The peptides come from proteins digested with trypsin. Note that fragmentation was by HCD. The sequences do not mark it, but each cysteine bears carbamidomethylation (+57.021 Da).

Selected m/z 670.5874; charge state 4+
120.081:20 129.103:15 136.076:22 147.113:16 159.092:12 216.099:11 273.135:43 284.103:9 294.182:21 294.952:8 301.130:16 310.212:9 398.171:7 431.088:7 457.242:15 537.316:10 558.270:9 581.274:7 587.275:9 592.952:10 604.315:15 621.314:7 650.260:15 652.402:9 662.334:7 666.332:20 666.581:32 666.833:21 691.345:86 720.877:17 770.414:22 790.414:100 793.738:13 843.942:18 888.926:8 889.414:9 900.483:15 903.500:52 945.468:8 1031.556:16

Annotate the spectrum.
147.113 = y1; 294.182 = y2; 457.242 = y3; 604.315 = y4; 691.345 = y5; 790.414 = y6; 903.500 = y7; 1031.556 = y8; 793.738 = y19+++; 301.130 = b2; 558.270 = b4; 888.926 = b14++; 592.952 = b14+++; 945.468 = b15++; 129.103 = y1-H2O; 284.103 = b2-NH3; 273.135 = a2; 666.332 = prec-NH3++++; 216.099 = int. QS; 398.171 = int. SFY; 120.081 = imm F; 136.076 = imm Y; 159.092 = imm W; 666.581 = prec-NH3++++ isotope; 666.833 = prec-NH3++++ 2nd isotope

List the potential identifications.
NWKEESDRKIM[Oxidation]QSQIVSFYFK
Match confidence: 99%

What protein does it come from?
Interferon gamma (IFNG, P01579), residues 58 to 78.

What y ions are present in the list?
y1, y2, y3, y4, y5, y6, y7, y8 and y19.

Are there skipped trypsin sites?
Total missed: 3 (after K3, R8 and K9).

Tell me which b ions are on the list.
b2, b4, b14 and b15.